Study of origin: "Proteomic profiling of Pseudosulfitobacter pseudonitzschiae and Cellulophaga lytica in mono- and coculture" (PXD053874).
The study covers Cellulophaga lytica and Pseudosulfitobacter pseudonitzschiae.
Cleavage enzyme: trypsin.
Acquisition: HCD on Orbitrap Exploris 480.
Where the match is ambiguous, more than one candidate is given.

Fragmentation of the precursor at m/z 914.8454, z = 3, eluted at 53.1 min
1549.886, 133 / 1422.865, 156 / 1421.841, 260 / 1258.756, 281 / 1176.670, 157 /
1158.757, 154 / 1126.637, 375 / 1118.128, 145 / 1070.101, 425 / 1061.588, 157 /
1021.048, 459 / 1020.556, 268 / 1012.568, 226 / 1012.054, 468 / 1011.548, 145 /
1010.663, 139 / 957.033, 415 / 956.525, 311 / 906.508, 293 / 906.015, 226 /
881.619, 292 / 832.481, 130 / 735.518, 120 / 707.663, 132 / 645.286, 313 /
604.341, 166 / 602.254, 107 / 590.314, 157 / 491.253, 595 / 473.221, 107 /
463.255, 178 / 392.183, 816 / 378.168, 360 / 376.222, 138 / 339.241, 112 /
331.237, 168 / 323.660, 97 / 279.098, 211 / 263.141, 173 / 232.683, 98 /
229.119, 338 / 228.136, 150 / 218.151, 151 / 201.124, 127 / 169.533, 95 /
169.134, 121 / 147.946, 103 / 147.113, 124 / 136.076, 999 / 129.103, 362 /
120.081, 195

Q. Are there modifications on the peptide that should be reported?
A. No, there is none to report.

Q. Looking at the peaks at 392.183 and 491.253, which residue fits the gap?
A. The match is valine (V): gap 99.070, residue mass 99.068.

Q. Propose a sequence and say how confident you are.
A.
1) IDYVLVQTFNQYTFEPIKVILAK | 0.99

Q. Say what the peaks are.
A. [(147.11, "y1"), (218.15, "y2"), (331.24, "y3"), (881.62, "y8"), (1010.66, "y9"), (1258.76, "y11"), (1421.84, "y12"), (1549.89, "y13"), (832.48, "y14++"), (906.02, "y15++"), (956.53, "y16++"), (1020.56, "y17++"), (1070.10, "y18++"), (1126.64, "y19++"), (229.12, "b2"), (392.18, "b3"), (491.25, "b4"), (604.34, "b5"), (129.10, "y1-H2O"), (1011.55, "y17-H2O++"), (1012.05, "y17-NH3++"), (1061.59, "y18-NH3++"), (1118.13, "y19-NH3++"), (201.12, "a2"), (463.26, "a4"), (228.14, "internal VQ"), (263.14, "internal YV"), (279.10, "internal DY"), (339.24, "internal PIK"), (376.22, "internal YVL"), (378.17, "internal DYV"), (120.08, "immonium F"), (136.08, "immonium Y"), (957.03, "y16++ M+1")]

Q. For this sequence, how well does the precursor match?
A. The m/z should be 914.8421 in theory, so the error is +3.6 ppm.

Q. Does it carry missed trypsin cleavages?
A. 1 missed: after K18.

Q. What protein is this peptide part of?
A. Isoleucine--tRNA ligase (ileS, F0REU4, Cellulophaga lytica), residues 254 to 276.